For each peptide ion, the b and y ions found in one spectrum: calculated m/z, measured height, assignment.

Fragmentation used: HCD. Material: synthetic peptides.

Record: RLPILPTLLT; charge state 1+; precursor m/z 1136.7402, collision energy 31
270.192 220 b(2) | 480.329 290 b(4) | 544.334 529 y(5) | 593.413 539 b(5) | 867.555 210 y(8)
904.598 310 b(8) | 1017.682 999 b(9)

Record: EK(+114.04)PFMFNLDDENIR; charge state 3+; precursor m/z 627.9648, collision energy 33
175.119 80 y(1) | 288.203 30 y(2) | 372.188 150 b(2) | 402.246 100 y(3) | 437.717 10 y(7)(2+)
531.289 270 y(4) | 616.309 70 b(4) | 646.315 539 y(5) | 747.349 240 b(5) | 755.853 20 y(12)(2+)
761.342 999 y(6) | 874.427 350 y(7) | 894.418 110 b(6) | 988.469 240 y(8) | 1008.461 110 b(7)
1135.538 70 y(9) | 1266.578 20 y(10)

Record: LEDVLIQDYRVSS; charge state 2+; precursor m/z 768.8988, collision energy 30
193.082 40 y(2) | 243.134 390 b(2) | 358.161 999 b(3) | 448.251 130 y(4) | 457.229 519 b(4)
570.313 320 b(5) | 611.315 589 y(5) | 623.327 40 b(10)(2+) | 683.397 70 b(6) | 726.342 330 y(6)
854.400 919 y(7) | 967.484 979 y(8) | 1080.568 709 y(9) | 1179.637 110 y(10) | 1245.647 50 b(10)
1294.664 330 y(11) | 1344.716 20 b(11) | 1423.706 40 y(12)

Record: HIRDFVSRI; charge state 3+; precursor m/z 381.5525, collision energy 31
132.102 80 y(1) | 204.129 90 b(3)(2+) | 251.150 90 b(2) | 261.643 320 b(4)(2+) | 288.203 20 y(2)
335.177 50 b(5)(2+) | 375.235 270 y(3) | 384.711 60 b(6)(2+) | 446.754 999 y(7)(2+) | 474.303 120 y(4)
503.296 450 y(8)(2+) | 522.278 30 b(4) | 621.372 90 y(5) | 669.347 40 b(5) | 736.399 110 y(6)

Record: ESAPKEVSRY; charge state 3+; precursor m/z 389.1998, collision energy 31
182.081 30 y(1) | 217.082 10 b(2) | 338.182 60 y(2) | 391.214 220 y(6)(2+) | 425.214 679 y(3)
439.740 509 y(7)(2+) | 475.259 60 y(8)(2+) | 518.775 30 y(9)(2+) | 524.283 450 y(4) | 653.325 999 y(5)
781.420 549 y(6) | 878.473 100 y(7)

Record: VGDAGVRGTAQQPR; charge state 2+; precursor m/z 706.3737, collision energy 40
157.097 60 b(2) | 175.119 220 y(1) | 272.124 140 b(3) | 272.172 160 y(2) | 343.161 30 b(4)
400.183 50 b(5) | 400.230 30 y(3) | 499.251 10 b(6) | 528.289 20 y(4) | 535.297 40 y(10)(2+)
570.815 999 y(11)(2+) | 599.326 60 y(5) | 628.329 50 y(12)(2+) | 655.352 40 b(7) | 700.374 50 y(6)
757.395 300 y(7) | 813.421 20 b(9) | 884.458 60 b(10) | 1012.517 100 b(11) | 1140.576 110 b(12)
1255.650 30 y(12)

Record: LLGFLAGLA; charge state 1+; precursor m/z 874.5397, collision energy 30
203.139 20 y(2) | 227.175 110 b(2) | 260.160 30 y(3) | 284.197 130 b(3) | 331.198 60 y(4)
431.265 569 b(4) | 444.282 220 y(5) | 544.349 270 b(5) | 591.350 30 y(6) | 615.386 350 b(6)
648.372 70 y(7) | 672.408 999 b(7) | 785.492 509 b(8)

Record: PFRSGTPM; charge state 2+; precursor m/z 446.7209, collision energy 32
150.058 30 y(1) | 245.128 30 b(2) | 247.111 999 y(2) | 273.145 10 b(5)(2+) | 323.669 50 b(6)(2+)
348.159 20 y(3) | 372.195 60 b(7)(2+) | 401.230 70 b(3) | 488.262 10 b(4) | 545.283 80 b(5)
646.331 659 b(6) | 648.313 70 y(6) | 795.382 190 y(7)